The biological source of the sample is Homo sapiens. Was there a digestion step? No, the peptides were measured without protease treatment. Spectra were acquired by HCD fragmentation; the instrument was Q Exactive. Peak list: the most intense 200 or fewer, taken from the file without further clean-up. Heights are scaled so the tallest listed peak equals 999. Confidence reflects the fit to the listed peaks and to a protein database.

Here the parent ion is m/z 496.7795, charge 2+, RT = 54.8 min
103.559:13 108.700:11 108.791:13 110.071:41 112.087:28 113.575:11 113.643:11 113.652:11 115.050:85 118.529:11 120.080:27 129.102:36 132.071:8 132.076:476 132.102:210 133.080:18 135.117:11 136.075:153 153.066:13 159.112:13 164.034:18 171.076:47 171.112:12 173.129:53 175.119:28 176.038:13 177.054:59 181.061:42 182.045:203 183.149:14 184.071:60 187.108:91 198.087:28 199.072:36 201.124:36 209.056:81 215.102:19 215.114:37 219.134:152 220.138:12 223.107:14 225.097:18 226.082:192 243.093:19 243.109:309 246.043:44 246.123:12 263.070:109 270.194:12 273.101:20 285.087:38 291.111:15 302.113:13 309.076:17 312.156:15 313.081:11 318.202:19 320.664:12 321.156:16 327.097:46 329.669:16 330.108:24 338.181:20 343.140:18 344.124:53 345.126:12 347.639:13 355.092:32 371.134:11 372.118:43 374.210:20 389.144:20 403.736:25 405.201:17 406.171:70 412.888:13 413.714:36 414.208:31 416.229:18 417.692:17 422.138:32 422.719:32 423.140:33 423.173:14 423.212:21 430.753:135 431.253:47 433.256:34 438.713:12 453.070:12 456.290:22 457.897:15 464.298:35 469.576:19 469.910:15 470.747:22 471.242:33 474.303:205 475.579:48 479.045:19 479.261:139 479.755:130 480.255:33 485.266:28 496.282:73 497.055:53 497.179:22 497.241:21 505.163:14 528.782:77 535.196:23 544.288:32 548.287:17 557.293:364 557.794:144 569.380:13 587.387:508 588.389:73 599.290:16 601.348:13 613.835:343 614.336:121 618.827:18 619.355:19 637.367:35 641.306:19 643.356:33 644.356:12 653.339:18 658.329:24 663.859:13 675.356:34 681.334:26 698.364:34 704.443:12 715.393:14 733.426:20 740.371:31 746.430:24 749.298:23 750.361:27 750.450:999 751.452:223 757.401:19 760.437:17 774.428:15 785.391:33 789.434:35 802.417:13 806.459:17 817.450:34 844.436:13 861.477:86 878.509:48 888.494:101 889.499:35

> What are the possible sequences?
NQYLRVSL
Reliability: very high, 99%

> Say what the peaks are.
112.087 -> R-17 immonium, 132.102 -> y1, 136.075 -> Y immonium, 159.112 -> VS-28 internal, 187.108 -> VS internal, 201.124 -> y2-18, 215.114 -> a2, 219.134 -> y2, 220.138 -> y2 13C, 225.097 -> b2-18, 226.082 -> b2-17, 243.109 -> b2, 270.194 -> LR internal, 318.202 -> y3, 329.669 -> b5-17^2+, 338.181 -> b5^2+, 389.144 -> b3-17, 406.171 -> b3, 422.719 -> b7-17^2+, 430.753 -> y7-18^2+, 431.253 -> y7-18^2+ 13C, 433.256 -> YLR internal, 456.290 -> y4-18, 474.303 -> y4, 569.380 -> y5-18, 587.387 -> y5, 588.389 -> y5 13C, 658.329 -> b5-17, 675.356 -> b5, 733.426 -> y6-17, 746.430 -> a6, 750.450 -> y6, 751.452 -> y6 13C, 757.401 -> b6-17, 774.428 -> b6, 844.436 -> b7-17, 861.477 -> y7-17, 878.509 -> y7

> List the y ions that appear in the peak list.
y1, y2, y3, y4, y5, y6 and y7.

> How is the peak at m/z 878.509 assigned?
The peak at m/z 878.509 is assigned to y7, which represents the last 7 residues (QYLRVSL), charge 1+.